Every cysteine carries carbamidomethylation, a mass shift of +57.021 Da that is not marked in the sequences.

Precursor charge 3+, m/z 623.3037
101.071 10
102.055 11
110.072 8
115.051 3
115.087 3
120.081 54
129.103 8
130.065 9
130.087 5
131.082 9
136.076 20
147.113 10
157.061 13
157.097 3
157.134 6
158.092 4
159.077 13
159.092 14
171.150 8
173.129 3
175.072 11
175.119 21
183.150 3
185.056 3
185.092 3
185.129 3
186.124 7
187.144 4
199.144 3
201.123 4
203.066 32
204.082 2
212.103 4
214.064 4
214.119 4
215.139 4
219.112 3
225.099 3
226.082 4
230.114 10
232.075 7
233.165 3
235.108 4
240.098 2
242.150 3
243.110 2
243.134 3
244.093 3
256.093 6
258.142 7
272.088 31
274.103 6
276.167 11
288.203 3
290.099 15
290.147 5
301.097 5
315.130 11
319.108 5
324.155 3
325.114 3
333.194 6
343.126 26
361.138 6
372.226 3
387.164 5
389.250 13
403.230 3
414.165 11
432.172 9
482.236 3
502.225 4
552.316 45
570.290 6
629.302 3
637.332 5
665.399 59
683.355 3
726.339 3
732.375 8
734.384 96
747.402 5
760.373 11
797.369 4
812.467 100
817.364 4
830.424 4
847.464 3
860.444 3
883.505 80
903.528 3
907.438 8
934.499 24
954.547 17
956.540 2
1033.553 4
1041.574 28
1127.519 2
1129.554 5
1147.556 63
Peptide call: VVQNEYEVFNQNAWK (90%)
Mods: none
Elemental formula: C85H122N22O26
Calculated monoisotopic mass: 1866.8901 Da
Precursor error: -0.4 ppm
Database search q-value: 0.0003
Source protein: NOT2/NOT3/NOT5 C-terminal domain-containing protein (Tb06.3A7.140, Q585G1)
Species: Trypanosoma brucei
Observed mass: 1866.889 Da
Order not fixed by the main ion series: Q3-E5, Y6-V8, N10-A13
Peaks accounted for: [(101.071, "imm. Q"), (102.055, "imm. E"), (120.081, "imm. F"), (129.103, "y1-H2O"), (130.087, "y1-NH3"), (136.076, "imm. Y"), (147.113, "y1"), (159.092, "imm. W"), (171.150, "a2"), (199.144, "b2"), (333.194, "y2"), (570.290, "b5"), (629.302, "y5-NH3"), (760.373, "y6"), (907.438, "y7")]

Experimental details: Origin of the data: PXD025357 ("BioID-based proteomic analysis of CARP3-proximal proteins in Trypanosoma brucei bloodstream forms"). The sample originates from Trypanosoma brucei. Sample details: material: cells; time: bloodstream form. The protease here was trypsin. Instrument used: Q Exactive. Fragment m/z values are singly charged equivalents where a charge could be assigned, and as recorded otherwise.